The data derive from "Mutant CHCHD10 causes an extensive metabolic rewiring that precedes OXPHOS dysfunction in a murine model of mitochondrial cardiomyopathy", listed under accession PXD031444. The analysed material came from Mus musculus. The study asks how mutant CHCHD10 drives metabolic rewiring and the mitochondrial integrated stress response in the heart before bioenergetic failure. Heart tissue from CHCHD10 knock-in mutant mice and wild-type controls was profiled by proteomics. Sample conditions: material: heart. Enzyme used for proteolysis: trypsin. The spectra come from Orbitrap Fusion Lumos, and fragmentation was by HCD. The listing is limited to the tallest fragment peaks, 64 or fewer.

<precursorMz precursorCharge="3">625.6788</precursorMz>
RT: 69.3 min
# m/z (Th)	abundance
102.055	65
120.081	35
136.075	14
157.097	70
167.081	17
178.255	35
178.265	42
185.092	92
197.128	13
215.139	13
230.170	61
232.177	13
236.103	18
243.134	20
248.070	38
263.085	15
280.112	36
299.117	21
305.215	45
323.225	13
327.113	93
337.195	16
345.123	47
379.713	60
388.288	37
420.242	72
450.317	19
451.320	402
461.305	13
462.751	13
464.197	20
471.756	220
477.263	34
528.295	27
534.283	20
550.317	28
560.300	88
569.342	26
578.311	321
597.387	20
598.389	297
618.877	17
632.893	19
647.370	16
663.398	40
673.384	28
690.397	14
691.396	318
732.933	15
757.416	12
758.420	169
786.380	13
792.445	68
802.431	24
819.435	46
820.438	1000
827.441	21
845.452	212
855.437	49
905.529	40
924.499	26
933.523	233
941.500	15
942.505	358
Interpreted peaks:
| m/z | ion |
|---|---|
| 451.32 | y(1) +K(+304.21) |
| 598.39 | y(2) +F |
| 758.42 | y(3) +C(+57.02) |
| 379.71 | y(3)++ |
| 845.45 | y(4) +S |
| 942.51 | y(5) +P |
| 471.76 | y(5)++ |
| 528.30 | y(6)++ +I |
| 420.24 | b(1) +(+304.21)-D |
| 477.26 | b(2) +G |
| 578.31 | b(3) +T |
| 691.40 | b(4) +I |
| 820.44 | b(5) +E |
| 933.52 | b(6) +I |
| 827.44 | y(4)-H2O |
| 924.50 | y(5)-H2O |
| 462.75 | y(5)-H2O++ |
| 560.30 | b(3)-H2O |
| 673.38 | b(4)-H2O |
| 802.43 | b(5)-H2O |
| 550.32 | a(3) |
| 663.40 | a(4) |
| 792.45 | a(5) |
| 905.53 | a(6) |
| 157.10 | internal PS-CO |
| 167.08 | internal PS-H2O |
| 185.09 | internal PS |
| 197.13 | internal TI-H2O |
| 215.14 | internal TI |
| 243.13 | internal IE |
| 248.07 | internal SC(+57.02) |
| 327.11 | internal PSC(+57.02)-H2O |
| 345.12 | internal PSC(+57.02) |
| 102.06 | imm E |
| 120.08 | imm F |
| 305.22 | tag ion |
Best candidate: (+304.21)-DGTIEIPSC(+57.02)FK(+304.21), 99%
Mods: a TMTpro tag on the N-terminus, carbamidomethylation on C9 and a TMTpro tag on K11; Explained intensity: 88%; Backbone bonds with an ion: 10 of 10; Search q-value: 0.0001; Measured neutral mass: 1874.015 Da